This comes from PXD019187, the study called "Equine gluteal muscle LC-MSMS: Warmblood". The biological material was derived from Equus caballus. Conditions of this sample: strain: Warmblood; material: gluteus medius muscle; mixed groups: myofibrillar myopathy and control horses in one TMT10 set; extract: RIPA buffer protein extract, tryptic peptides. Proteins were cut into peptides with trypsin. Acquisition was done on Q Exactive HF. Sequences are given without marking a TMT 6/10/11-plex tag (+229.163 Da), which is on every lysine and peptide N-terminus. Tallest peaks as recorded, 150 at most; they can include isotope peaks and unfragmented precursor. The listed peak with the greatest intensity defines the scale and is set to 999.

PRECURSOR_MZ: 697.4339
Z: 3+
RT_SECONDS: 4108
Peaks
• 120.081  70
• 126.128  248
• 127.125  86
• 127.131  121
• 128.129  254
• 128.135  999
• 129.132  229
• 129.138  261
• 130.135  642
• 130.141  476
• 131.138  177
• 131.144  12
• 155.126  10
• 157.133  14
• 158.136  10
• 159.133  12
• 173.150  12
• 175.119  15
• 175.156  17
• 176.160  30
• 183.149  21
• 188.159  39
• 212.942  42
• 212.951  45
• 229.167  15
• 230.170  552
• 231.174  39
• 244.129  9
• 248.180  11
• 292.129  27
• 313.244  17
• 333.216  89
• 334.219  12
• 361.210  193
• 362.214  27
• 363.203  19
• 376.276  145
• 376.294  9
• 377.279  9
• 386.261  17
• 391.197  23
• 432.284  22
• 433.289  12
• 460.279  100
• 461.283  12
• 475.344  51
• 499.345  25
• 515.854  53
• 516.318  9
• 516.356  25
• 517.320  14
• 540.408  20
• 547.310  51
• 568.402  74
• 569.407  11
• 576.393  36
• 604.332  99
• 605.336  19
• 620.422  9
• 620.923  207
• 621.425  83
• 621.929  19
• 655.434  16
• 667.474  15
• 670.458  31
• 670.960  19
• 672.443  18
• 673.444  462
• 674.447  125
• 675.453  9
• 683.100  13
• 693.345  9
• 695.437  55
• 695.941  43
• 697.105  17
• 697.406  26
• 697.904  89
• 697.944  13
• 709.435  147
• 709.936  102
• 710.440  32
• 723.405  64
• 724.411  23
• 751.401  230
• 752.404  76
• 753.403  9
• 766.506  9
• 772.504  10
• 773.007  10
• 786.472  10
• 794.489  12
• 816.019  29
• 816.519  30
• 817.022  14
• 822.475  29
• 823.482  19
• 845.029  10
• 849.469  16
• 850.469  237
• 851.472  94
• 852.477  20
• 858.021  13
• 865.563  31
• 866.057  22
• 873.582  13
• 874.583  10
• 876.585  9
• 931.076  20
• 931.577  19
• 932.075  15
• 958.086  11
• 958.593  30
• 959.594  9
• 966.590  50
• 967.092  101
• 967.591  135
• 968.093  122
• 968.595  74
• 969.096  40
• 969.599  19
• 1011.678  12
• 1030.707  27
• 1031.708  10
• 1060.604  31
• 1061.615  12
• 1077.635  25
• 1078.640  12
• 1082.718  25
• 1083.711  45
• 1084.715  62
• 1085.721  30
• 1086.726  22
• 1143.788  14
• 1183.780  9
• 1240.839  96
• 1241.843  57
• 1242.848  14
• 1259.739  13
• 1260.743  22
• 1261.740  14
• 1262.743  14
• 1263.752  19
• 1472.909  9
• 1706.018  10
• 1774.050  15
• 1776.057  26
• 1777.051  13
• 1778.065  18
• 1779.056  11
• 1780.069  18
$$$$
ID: MVSGFVPLKPTVK
ID confidence: 99%
Mods: only the fixed ones
Calculated mass: 2089.2942 Da
Matched intensity: 80%
Cleavages seen: 12 of 12
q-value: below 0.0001
Taxon: Equus caballus
Precursor neutral mass: 2089.280 Da
Order not fixed by the main ion series: none
Peak identities: 376.276 y1, 475.344 y2, 576.393 y3, 673.444 y4, 1030.707 y5, 515.854 y5++, 1143.788 y6, 1240.839 y7, 620.923 y7++, 670.458 y8++, 772.504 y10++, 816.019 y11++, 361.210 b1, 460.279 b2, 547.310 b3, 604.332 b4, 751.401 b5, 850.469 b6, 1060.604 b8, 709.435 b9++, 858.021 b12++, 655.434 y4-H2O, 333.216 a1, 432.284 a2, 723.405 a5, 822.475 a6, 244.129 VSG internal, 292.129 SGF internal, 391.197 VSGF internal, 568.402 PLK internal, 667.474 VPLK internal, 766.506 PLKPT internal, 865.563 PLKPTV internal, 120.081 immonium F, 230.170 intact tag, 126.128 reporter ion, 127.125 reporter ion, 127.131 reporter ion, 128.129 reporter ion, 128.135 reporter ion, 129.132 reporter ion, 129.138 reporter ion, 130.135 reporter ion, 130.141 reporter ion, 131.138 reporter ion, 131.144 reporter ion, 231.174 intact tag iso1, 334.219 a1 iso1, 362.214 b1 iso1, 377.279 y1 iso1, 433.289 a2 iso1, 461.283 b2 iso1, 516.356 y5++ iso1, 569.407 PLK internal iso1, 605.336 b4 iso1, 621.425 y7++ iso1, 621.929 y7++ iso2, 670.960 y8++ iso1, 674.447 y4 iso1, 675.453 y4 iso2, 709.936 b9++ iso1, 710.440 b9++ iso2, 724.411 a5 iso1, 752.404 b5 iso1, 753.403 b5 iso2, 773.007 y10++ iso1, 816.519 y11++ iso1, 817.022 y11++ iso2, 823.482 a6 iso1, 851.472 b6 iso1, 852.477 b6 iso2, 1031.708 y5 iso1, 1061.615 b8 iso1, 1241.843 y7 iso1, 1242.848 y7 iso2